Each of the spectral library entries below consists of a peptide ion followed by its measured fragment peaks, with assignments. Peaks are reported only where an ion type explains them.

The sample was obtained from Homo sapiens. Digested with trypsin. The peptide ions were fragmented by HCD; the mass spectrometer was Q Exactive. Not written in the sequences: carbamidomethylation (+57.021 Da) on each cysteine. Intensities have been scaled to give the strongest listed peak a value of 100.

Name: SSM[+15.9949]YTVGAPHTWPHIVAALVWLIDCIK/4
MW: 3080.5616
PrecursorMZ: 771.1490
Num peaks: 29
101.072 8 int GA-CO
110.072 48 Imm-H
129.066 7 int GA
129.103 22 y1-H2O
130.087 12 y1-NH3
136.076 34 Imm-Y
147.077 14 a2
147.113 19 y1
159.092 100 Imm-W
173.129 8 int TV-CO
175.072 10 b2
201.124 10 int TV
235.119 9 int PH
260.197 10 y2
272.176 12 int WL-CO
276.065 8 int DC
300.172 10 int WL
322.108 11 b3
389.150 13 int IDC
420.229 18 y3
535.256 28 y4
648.341 53 y5
761.425 33 y6
784.855 10 b14^2
926.443 9 b17^2
926.950 11 b17^2 isotope
947.501 36 y7
961.967 19 b18^2
1046.572 13 y8
Conf.: 0.99